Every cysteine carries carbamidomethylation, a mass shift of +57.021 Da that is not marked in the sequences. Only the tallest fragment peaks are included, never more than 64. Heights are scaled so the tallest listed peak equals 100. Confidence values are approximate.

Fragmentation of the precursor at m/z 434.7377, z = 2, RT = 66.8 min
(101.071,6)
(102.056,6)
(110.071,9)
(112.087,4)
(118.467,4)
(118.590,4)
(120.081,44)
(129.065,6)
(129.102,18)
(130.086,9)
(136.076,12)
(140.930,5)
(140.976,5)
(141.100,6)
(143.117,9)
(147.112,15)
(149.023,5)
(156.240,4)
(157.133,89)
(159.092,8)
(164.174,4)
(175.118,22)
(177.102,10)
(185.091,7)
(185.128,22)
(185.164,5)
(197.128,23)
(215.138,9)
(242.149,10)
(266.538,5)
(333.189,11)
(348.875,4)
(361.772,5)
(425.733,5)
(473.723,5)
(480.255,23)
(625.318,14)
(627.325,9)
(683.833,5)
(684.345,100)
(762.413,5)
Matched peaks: 112.087 immonium R-NH3, 120.081 immonium F, 157.133 a2+, 175.118 y1+, 185.128 b2+, 242.149 b3+, 333.189 y3+, 425.733 prec-H2O++, 480.255 y4+, 627.325 y5+, 684.345 y6+
Proposed peptides: {"AIGFFGTR": 0.99}
Mods: none; Chemical formula: C41H61N11O10; Calculated monoisotopic mass: 867.4603 Da; Error: +0.6 ppm; Backbone bonds with an ion: 5 of 7; Neutral mass: 867.461 Da

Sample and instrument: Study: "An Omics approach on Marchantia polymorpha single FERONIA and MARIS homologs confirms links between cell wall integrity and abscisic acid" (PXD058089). The sample analysed here came from Marchantia polymorpha. The sample: run type: fraction series; material: thallus with rhizoids; pooled conditions: Tak-1, Tak-2, Mpfer-1, Mpmri-1; extract: strong cation exchange fractionation; fraction: SCX fraction 8. Protease: trypsin. Spectra were recorded on Q Exactive Plus using HCD fragmentation.